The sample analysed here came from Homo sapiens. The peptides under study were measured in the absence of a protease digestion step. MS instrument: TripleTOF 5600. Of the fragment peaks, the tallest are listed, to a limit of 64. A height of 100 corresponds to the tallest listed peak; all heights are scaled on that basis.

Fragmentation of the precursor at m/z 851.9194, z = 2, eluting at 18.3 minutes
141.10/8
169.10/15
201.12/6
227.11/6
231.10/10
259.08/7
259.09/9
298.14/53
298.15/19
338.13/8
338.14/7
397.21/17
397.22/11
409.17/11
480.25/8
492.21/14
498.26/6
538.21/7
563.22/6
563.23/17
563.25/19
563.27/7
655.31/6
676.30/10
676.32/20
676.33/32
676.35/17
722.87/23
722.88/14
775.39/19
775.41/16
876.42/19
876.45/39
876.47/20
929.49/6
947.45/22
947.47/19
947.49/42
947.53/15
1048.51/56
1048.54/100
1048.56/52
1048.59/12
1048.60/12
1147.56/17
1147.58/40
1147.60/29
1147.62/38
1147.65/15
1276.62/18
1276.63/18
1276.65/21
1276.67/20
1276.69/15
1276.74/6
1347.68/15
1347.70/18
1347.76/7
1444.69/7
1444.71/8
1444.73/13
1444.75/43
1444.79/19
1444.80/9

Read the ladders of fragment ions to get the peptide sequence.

Neutral mass 1701.824 Da (precursor m/z 851.9194, 2+).

y ladder, starting at 19.018 for water plus a proton, read from the C-terminus:
y? 492.21: +473.19 = residues left unassigned
y? 563.23: +71.02 = A
y? 676.33: +113.10 = L/I
y? 775.39: +99.06 = V
y? 876.45: +101.06 = T
y? 947.49: +71.04 = A
y? 1048.54: +101.05 = T
y? 1147.60: +99.06 = V
y? 1276.63: +129.03 = E
y? 1347.68: +71.05 = A
y? 1444.73: +97.05 = P
Mass difference, last y ion to MH+: 258.10 = maybe E + E

The b ions, taken from the N-terminus, build up from a proton (1.007):
b2 259.09: +258.08 = maybe E + E
b? 655.31: +396.22 = residues left unassigned

Sequence with mass gaps: [258.08]PAEVTATVLA[473.19]. L = Leu or Ile.

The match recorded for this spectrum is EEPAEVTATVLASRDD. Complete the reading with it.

Gap 258.08 -> EE (258.085)
Gap 473.19 -> SRDD (473.187)
The whole peptide comes to 1701.806 Da, against 1701.824 measured.

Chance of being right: 99%
Peak identities: 1048.54 -> y(10) | 298.14 -> int(EPA) | 947.49 -> y(9) | 876.45 -> y(8) | 676.33 -> y(6) | 1147.60 -> y(11) | 722.87 -> y(14)^2 | 775.39 -> y(7) | 1276.63 -> y(12) | 397.21 -> int(PAEV) | 563.23 -> y(5) | 1347.68 -> y(13) | 492.21 -> y(4) | 1444.73 -> y(14) | 409.17 -> b(4)-H2O | 231.10 -> a(2) | 259.09 -> b(2) | 338.13 -> b(3)-H2O | 538.21 -> b(5)-H2O | 498.26 -> int(PAEVT) | 929.49 -> y(9)-H2O | 655.31 -> b(6)